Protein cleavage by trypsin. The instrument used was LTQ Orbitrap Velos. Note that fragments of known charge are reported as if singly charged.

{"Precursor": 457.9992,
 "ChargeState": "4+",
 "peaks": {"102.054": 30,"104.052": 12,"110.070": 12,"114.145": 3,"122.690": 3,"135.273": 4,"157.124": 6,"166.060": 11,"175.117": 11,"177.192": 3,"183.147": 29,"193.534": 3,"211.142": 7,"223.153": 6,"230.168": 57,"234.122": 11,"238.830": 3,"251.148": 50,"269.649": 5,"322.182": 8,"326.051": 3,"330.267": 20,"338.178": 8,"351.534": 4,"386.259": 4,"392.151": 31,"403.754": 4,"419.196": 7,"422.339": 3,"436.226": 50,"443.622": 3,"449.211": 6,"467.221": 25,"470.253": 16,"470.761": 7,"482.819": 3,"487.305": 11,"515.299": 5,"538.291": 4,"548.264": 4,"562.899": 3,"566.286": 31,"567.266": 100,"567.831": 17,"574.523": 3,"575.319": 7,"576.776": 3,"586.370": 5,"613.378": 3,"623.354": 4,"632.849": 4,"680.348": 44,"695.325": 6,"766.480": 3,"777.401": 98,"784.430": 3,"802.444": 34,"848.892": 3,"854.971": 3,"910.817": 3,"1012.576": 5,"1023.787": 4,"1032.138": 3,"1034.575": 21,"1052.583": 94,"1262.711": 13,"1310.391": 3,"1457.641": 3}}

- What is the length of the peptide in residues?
  Its length is 13 residues.

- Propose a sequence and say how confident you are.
  1) LHSEVEK(tmt)PLMNFR (90%)

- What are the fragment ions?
  175.117 (y1 +R), 322.182 (y2 +F), 436.226 (y3 +N), 567.266 (y4 +M), 680.348 (y5 +L), 777.401 (y6 +P), 567.831 (y7(2+) +K(tmt)), 251.148 (b2 +LH), 338.178 (b3 +S), 467.221 (b4 +E), 566.286 (b5 +V), 695.325 (b6 +E), 1052.583 (b7 +K(tmt)), 351.534 (b7(3+)), 575.319 (b8(2+) +P), 1262.711 (b9 +L), 419.196 (y3-NH3), 449.211 (b4-H2O), 1034.575 (b7-H2O), 623.354 (b9-NH3(2+)), 223.153 (a2), 538.291 (a5), 183.147 (int. PL-CO), 211.142 (int. PL), 487.305 (int. EK(tmt)), 586.370 (int. VEK(tmt)), 102.054 (imm(E)), 104.052 (imm(M)), 110.070 (imm(H)), 230.168 (intact tag)

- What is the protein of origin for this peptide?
  Growth arrest-specific protein 7 (Gas7, Q60780), residues 241 to 253.

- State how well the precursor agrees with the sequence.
  The computed m/z is 458.0040; the error is therefore -10.4 ppm.

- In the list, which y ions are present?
  y1, y2, y3, y4, y5, y6 and y7.